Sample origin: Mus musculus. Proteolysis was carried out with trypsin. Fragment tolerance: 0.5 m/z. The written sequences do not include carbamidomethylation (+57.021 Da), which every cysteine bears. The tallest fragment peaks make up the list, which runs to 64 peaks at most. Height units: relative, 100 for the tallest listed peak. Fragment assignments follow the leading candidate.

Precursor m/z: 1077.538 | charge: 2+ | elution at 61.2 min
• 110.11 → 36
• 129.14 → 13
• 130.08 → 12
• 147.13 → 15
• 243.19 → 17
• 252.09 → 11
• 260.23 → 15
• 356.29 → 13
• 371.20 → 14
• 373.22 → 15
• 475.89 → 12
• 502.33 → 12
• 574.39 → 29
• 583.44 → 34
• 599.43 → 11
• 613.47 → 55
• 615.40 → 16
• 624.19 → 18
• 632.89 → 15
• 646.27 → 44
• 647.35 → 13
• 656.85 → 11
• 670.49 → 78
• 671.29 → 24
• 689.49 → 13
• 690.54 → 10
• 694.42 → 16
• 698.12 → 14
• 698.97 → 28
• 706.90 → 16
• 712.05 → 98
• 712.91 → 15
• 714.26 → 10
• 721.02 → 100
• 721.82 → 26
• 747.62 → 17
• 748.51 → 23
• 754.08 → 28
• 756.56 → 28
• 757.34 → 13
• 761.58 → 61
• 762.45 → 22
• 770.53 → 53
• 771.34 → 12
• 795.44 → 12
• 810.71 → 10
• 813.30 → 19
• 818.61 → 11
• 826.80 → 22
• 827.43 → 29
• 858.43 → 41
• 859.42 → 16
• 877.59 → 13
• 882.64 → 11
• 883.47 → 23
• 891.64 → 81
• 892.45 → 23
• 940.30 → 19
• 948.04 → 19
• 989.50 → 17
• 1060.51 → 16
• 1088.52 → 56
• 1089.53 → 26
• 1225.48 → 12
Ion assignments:
- 721.02: b12++
- 891.64: b15++
- 670.49: b11++
- 1088.52: b9
- 613.47: b10++
- 770.53: b13++
- 646.27: b5
- 858.43: b7
- 110.11: Imm-H
- 583.44: y10++
- 1089.53: b9 M+1
- 940.30: y16++
- 243.19: y2-NH3
- 989.50: b8
- 615.40: y5
- 859.42: b7 M+1
- 260.23: y2
- 147.13: y1
- 373.22: y3
- 129.14: y1-H2O
- 647.35: b5 M+1
- 356.29: y3-NH3
- 1225.48: b10
- 502.33: y4
Interpretation: CDVRDPDMVHNTVLELIK - confident
Modified residues: only the fixed ones
Elemental formula: C91H152N26O30S2
Monoisotopic mass: 2153.0609 Da
Intensity explained: 49%
Bonds covered: 13 of 17
Source protein: 2,4-dienoyl-CoA reductase [(3E)-enoyl-CoA-producing], mitochondrial (Decr1, Q9CQ62)